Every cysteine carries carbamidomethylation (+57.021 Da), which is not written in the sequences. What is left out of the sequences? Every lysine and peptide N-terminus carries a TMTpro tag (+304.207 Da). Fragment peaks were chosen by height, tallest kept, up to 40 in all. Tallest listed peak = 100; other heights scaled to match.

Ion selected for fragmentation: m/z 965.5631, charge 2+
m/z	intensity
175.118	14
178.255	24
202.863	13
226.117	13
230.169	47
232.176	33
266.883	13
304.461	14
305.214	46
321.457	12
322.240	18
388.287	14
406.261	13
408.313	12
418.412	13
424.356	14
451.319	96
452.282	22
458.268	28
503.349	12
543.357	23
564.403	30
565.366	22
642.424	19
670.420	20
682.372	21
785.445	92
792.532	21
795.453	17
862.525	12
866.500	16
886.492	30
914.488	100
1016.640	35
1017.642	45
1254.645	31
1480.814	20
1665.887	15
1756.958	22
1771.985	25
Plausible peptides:
- H(+15.99)LVDEPQNLIK - high
Chemical formula: C74[13C]14H146N18[15N]4O25 | Calculated mass: 1929.1181 Da | Explained intensity: 53% | Bonds covered: 6 of 10 | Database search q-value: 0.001 | Measured neutral mass: 1929.112 Da | Stretches of unproven order: L2-V3, P6-L9
Fragment assignments: [(226.117, "PQ internal"), (305.214, "tag ion"), (451.319, "y1"), (458.268, "b1"), (543.357, "a2"), (564.403, "y2"), (642.424, "a3"), (670.420, "b3"), (785.445, "b4"), (886.492, "a5"), (914.488, "b5"), (1016.640, "y6"), (1017.642, "y6 isotope")]

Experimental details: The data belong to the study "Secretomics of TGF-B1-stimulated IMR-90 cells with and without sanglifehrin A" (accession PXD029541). The sample was obtained from Homo sapiens. The proteins were cleaved with trypsin.